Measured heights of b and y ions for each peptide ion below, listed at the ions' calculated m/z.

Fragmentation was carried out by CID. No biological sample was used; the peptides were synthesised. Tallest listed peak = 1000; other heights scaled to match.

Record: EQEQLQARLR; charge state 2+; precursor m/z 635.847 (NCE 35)
[
258.108   79 b2,
288.203   97 y2,
322.204   5 y5++,
378.746   25 y6++,
387.151   12 b3,
442.775   667 y7++,
444.304   25 y3,
492.249   4 b8++,
507.296   87 y8++,
515.210   66 b4,
515.341   66 y4,
571.325   1000 y9++,
643.400   36 y5,
756.352   49 b6,
756.484   49 y6,
827.389   8 b7,
884.542   28 y7,
983.490   94 b8,
1013.585   20 y8,
1096.575   169 b9
]

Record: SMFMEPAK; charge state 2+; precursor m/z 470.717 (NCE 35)
[
147.113   19 y1,
219.080   244 b2,
288.147   1 y5++,
315.203   31 y3,
361.681   82 y6++,
366.148   82 b3,
427.201   32 y7++,
444.245   53 y4,
497.189   17 b4,
575.286   123 y5,
626.231   20 b5,
722.354   1000 y6,
723.284   372 b6,
794.321   22 b7,
853.395   7 y7
]

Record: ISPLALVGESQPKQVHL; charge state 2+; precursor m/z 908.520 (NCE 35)
[
269.161   54 y2,
298.176   22 b3,
368.229   35 y3,
411.260   20 b4,
482.297   154 b5,
496.288   55 y4,
533.288   13 y9++,
595.381   178 b6,
611.333   26 y11++,
624.383   50 y5,
667.875   66 y12++,
694.450   233 b7,
703.394   189 y13++,
721.436   831 y6,
724.909   42 b14++,
751.471   83 b8,
774.443   40 b15++,
808.462   1000 y15++,
842.973   724 b16++,
849.494   64 y7,
851.978   464 y16++,
880.514   272 b9,
936.526   242 y8,
967.546   71 b10,
1065.569   144 y9,
1095.604   189 b11,
1122.590   897 y10,
1192.657   15 b12,
1221.659   379 y11,
1320.752   37 b13,
1334.743   185 y12,
1405.780   83 y13,
1448.811   55 b14,
1518.864   10 y14,
1547.879   315 b15,
1615.917   24 y15,
1684.938   1 b16,
1702.949   1 y16
]

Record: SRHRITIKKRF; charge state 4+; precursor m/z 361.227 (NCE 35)
[
166.086   74 y1,
191.103   8 b3++,
217.466   305 b5+++,
225.645   103 y3++,
244.140   54 b2,
251.149   38 b6+++,
264.841   28 y6+++,
269.154   73 b4++,
288.844   19 b7+++,
289.692   99 y4++,
302.536   21 y7+++,
322.187   322 y2,
325.696   39 b5++,
331.542   70 b8+++,
346.234   119 y5++,
374.240   121 b9+++,
376.220   389 b6++,
381.199   10 b3,
396.758   208 y6++,
400.256   294 y9+++,
426.274   631 b10+++,
432.762   1000 b7++,
450.282   779 y3,
453.300   121 y7++,
496.809   599 b8++,
537.300   9 b4,
560.857   74 b9++,
578.377   123 y4,
691.461   6 y5,
751.432   7 b6,
864.516   4 b7
]